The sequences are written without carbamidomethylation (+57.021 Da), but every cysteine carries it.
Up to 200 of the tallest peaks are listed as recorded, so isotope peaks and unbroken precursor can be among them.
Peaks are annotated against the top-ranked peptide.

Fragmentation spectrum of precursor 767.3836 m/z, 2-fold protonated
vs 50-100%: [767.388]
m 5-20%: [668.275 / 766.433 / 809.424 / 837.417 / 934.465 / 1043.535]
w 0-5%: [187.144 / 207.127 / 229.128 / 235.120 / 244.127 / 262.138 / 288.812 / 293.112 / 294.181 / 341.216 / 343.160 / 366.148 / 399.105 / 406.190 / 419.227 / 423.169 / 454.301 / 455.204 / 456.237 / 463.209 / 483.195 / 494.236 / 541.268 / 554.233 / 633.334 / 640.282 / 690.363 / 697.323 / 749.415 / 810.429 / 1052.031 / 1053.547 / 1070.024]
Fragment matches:
m/z 187.144: a2
m/z 244.127: y2-H2O
m/z 262.138: y2
m/z 463.209: y4
m/z 633.334: b5
m/z 690.363: b6
m/z 697.323: y6
m/z 809.424: a7
m/z 810.429: a7 M+1
m/z 837.417: b7
m/z 934.465: b8
m/z 1053.547: b9-H2O
Proposed sequence: TLFRDGFPHSNDK
Posterior probability: 90%
Other contenders: none close
Calculated monoisotopic mass: 1532.7372 Da
Error: +10.1 ppm
Matched intensity: 23%
Bonds covered: 6 of 12
From protein: Adenylosuccinate synthetase (LMXM_13_1190, E9APE3)
Location: 515-527
Taxon: Leishmania mexicana
Neutral mass: 1532.753 Da

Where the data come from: The material is from Leishmania mexicana MHOM/GT/2001/U1103. Promastigotes extracted with 1% octylglucoside, then 1M NaCl; flagellar skeletons purified by sucrose gradient centrifugation; FASP tryptic digestion; LC-MS/MS on Q Exactive; label-free quantitation (SINQ). Protease used: trypsin. Instrument = Q Exactive; fragmentation = HCD.